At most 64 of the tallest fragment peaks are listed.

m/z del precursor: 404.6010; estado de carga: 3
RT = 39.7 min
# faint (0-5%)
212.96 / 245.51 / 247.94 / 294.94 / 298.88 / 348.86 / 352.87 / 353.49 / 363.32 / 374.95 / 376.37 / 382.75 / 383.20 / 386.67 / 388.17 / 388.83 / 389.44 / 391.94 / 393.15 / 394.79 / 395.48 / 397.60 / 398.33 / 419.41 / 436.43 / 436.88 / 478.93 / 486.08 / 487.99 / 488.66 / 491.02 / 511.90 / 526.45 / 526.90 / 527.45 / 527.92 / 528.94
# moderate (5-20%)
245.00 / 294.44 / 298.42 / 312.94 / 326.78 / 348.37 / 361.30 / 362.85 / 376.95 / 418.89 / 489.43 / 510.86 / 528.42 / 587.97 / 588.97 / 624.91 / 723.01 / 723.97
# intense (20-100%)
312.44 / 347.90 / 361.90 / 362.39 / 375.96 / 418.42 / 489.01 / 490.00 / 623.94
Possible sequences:
#1 (tmt)-HSGLVLK(tmt) (prob. 75%)
#2 something unlisted (prob. 25%)
Precursor neutral mass: 1210.781 Da
Ion assignments: y1 (375.96); y2 (489.01); y3 (587.97); b3 (510.86); b4 (623.94); b4 2+ (312.44); b5 (723.01); b5 2+ (361.90); b6 2+ (418.42); b3 isotope (511.90); y3 isotope (588.97); b4 isotope (624.91); b5 isotope (723.97)

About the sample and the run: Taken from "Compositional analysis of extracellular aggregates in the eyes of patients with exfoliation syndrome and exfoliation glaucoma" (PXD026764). organism=Homo sapiens. Sample details: material: lens capsule; fraction: 29% acetonitrile elution step. Proteins were proteolysed with trypsin. The instrument was Orbitrap Fusion, and the fragmentation method was CID. Fragment tolerance: 0.5 m/z.